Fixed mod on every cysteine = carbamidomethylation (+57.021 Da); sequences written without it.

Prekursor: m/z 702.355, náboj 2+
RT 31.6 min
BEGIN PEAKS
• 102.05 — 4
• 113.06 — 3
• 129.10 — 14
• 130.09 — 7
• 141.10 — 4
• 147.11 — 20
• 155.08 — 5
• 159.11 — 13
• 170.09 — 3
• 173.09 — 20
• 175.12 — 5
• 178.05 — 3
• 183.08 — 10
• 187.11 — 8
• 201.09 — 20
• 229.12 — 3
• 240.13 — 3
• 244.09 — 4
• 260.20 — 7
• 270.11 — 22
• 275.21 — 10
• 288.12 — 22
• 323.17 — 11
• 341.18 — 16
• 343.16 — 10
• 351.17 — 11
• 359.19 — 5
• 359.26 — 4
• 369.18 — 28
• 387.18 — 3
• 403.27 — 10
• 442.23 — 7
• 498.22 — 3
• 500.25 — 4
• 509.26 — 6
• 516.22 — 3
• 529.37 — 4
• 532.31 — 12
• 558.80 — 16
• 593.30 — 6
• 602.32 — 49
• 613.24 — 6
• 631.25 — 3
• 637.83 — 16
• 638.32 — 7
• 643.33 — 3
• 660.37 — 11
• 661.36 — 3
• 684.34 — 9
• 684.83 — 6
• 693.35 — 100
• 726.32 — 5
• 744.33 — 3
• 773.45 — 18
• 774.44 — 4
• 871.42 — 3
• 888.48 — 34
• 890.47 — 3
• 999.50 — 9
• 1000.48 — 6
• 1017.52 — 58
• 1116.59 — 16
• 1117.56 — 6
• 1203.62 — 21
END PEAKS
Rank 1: EASVEDLQEQKK
Probability correct: 0.99
Chemical formula: C58H98N16O24; Theoretical neutral mass: 1402.6940 Da; Matched intensity: 80%; Bond coverage: 11 of 11; Organism: Pristionchus pacificus; Observed mass: 1402.695 Da; Residues the ladder does not order: none
Fragment annotation:
* 102.05 = a1
* 129.10 = y1-H2O
* 130.09 = y1-NH3
* 147.11 = y1
* 159.11 = int(SV-CO)
* 173.09 = a2
* 183.08 = b2-H2O
* 187.11 = int(SV)
* 201.09 = b2
* 229.12 = int(VE)
* 270.11 = b3-H2O
* 275.21 = y2
* 288.12 = b3
* 359.19 = a4
* 369.18 = b4-H2O
* 387.18 = b4
* 403.27 = y3
* 498.22 = b5-H2O
* 500.25 = y8-H2O 2+
* 509.26 = y8 2+
* 516.22 = b5
* 532.31 = y4
* 558.80 = y9 2+
* 602.32 = y10 2+
* 613.24 = b6-H2O
* 631.25 = b6
* 637.83 = y11 2+
* 643.33 = y5-NH3
* 660.37 = y5
* 693.35 = precursor-H2O 2+
* 744.33 = b7
* 773.45 = y6
* 888.48 = y7
* 999.50 = y8-H2O
* 1000.48 = y8-NH3
* 1017.52 = y8
* 1116.59 = y9
* 1203.62 = y10

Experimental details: The study's record names Caenorhabditis briggsae and Pristionchus pacificus. Experimental condition: material: whole animals (gravid adults); genotype: wild type; treatment: IgG control (rabbit IgG); time: adult; extract: immunoprecipitation. The peptides result from digestion with trypsin. The spectra come from Q Exactive Plus, and fragmentation was by HCD.